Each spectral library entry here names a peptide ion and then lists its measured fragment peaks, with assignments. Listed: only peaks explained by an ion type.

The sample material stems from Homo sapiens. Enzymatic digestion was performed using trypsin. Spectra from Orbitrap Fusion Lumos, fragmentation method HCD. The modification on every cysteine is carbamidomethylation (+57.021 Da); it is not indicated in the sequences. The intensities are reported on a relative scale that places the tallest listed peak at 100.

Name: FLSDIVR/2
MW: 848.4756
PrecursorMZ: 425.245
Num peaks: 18
120.081 53 immonium F
158.092 1 y_1-17
175.119 11 y_1
213.160 1 int(IV)
233.165 47 a_2
257.161 5 y_2-17
261.160 7 b_2
274.187 3 y_2
316.150 6 int(LSD)
370.245 2 y_3-17
387.271 22 y_3
415.219 1 int(SDIV)
502.298 7 y_4
571.319 2 y_5-18
572.305 2 y_5-17
589.329 100 y_5
684.403 4 y_6-18
702.413 22 y_6
P(correct): 99%

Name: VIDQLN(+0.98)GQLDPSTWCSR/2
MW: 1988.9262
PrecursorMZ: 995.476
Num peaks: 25
175.118 5 y_1
185.164 18 a_2
213.159 12 b_2
244.092 12 int(DQ)
328.185 6 b_3
357.177 12 int(IDQ)
414.198 4 int(QLN(+0.98)G)
422.181 12 y_3
456.245 18 b_4
541.334 6 a_5
569.327 10 b_5
608.258 11 y_4
869.439 4 b_8
893.392 100 y_7
1008.418 22 y_8
1080.529 3 b_10-17
1121.504 17 y_9
1249.556 9 y_10
1306.582 17 y_11
1403.609 4 y_12-18
1404.587 4 y_12-17
1421.609 60 y_12
1516.696 4 y_13-18
1534.688 13 y_13
1777.794 4 y_15
P(correct): 99%

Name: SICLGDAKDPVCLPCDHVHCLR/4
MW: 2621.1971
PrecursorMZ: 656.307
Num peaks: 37
133.043 29 immonium C(cam)
173.128 82 a_2
175.119 6 y_1
200.139 13 int(AK)
201.123 18 b_2
246.127 37 int(IC-28)
274.122 12 int(IC)
315.166 5 int(DAK)
357.159 7 int(PVC)
361.154 24 b_3
411.214 9 y_6^2
446.171 6 int(CLGD)
448.233 7 y_3
585.292 20 y_4
597.268 75 y_9^2
635.965 6 y_15^3
653.810 10 y_10^2
659.645 9 y_16^3
659.980 13 y_16^3 isotope
684.361 11 y_5
716.996 48 y_18^3
725.313 8 y_11-17^2
733.826 39 y_11^2
754.690 40 y_19^3
783.363 5 y_12^2
808.033 56 y_20^3
808.368 100 y_20^3 isotope
821.420 12 y_6
831.886 59 y_13^2
889.399 26 y_14^2
936.448 6 y_7
953.445 9 y_15^2
960.448 6 b_9
988.960 7 y_16^2
1074.987 11 y_18^2
1096.477 5 y_8
1193.527 39 y_9
P(correct): 99%